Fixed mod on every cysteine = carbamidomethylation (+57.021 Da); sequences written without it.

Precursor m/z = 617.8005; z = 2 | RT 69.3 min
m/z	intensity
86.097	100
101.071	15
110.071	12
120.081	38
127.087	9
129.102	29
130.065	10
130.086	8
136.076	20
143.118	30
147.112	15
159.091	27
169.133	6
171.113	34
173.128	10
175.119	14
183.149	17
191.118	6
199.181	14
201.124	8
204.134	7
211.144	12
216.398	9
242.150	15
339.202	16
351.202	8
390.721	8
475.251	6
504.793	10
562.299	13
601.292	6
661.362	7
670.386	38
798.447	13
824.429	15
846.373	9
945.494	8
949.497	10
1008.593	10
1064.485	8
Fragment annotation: 120.081 imm F; 129.102 y_1-H2O; 130.086 y_1-NH3; 136.076 imm Y; 143.118 a_2; 147.112 y_1; 171.113 b_2; 204.134 y_2; 242.150 b_3; 351.202 y_3; 601.292 y_5; 846.373 y_7; 1064.485 y_9
Plausible peptides:
* VAAFNMSYFGK (99%)
Modified residues: none | Formula: C58H83N13O15S | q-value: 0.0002 | Precursor neutral mass: 1233.586 Da | Residues the ladder does not order: V1-A2, N5-M6, S7-Y8

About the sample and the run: Digestion protease: trypsin. Fragment spectra were generated by HCD and measured on Q Exactive HF-X.